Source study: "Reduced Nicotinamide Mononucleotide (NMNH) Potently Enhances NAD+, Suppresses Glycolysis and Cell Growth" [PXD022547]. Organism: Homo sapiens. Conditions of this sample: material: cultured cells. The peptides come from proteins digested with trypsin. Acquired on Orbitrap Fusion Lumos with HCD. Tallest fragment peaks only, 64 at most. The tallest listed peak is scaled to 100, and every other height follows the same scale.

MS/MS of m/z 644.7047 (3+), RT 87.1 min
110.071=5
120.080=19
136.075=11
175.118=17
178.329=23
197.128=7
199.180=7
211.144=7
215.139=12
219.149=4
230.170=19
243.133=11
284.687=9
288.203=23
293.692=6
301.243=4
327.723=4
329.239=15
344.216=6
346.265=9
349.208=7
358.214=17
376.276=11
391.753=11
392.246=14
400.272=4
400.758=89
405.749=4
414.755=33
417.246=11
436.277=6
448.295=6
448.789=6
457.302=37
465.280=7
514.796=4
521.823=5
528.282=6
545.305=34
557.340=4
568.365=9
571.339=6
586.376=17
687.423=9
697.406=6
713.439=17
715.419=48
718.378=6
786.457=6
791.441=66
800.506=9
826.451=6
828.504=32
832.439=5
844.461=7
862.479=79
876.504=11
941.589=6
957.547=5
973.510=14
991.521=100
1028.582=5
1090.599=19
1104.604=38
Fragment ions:
imm. F 120.080
y1+ 175.118
EI-CO internal 215.139
whole tag 230.170
EI internal 243.133
b3-H2O++ 284.687
y2+ 288.203
b3++ 293.692
b4-H2O++ 349.208
b4++ 358.214
b5-H2O++ 405.749
b5++ 414.755
y3+ 417.246
y4-NH3+ 528.282
y4+ 545.305
b3-H2O+ 568.365
b8++ 571.339
b3+ 586.376
a4+ 687.423
b4-H2O+ 697.406
b4+ 715.419
y6+ 791.441
a5+ 800.506
b5+ 828.504
y7-H2O+ 844.461
y7+ 862.479
b6+ 941.589
y8-H2O+ 973.510
y8+ 991.521
y9+ 1104.604
Top hit: VK[+229.1629]EEIIEAFVQELR (confidence 95%)
Modified residues: a TMT 6/10/11-plex tag on K2
Formula: C85[13C]4H147N20[15N]O26
Mass error: -0.4 ppm
Explained intensity: 63%
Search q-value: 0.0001
Precursor neutral mass: 1931.092 Da
Order not shown by the fragments: V1-E3, F9-V10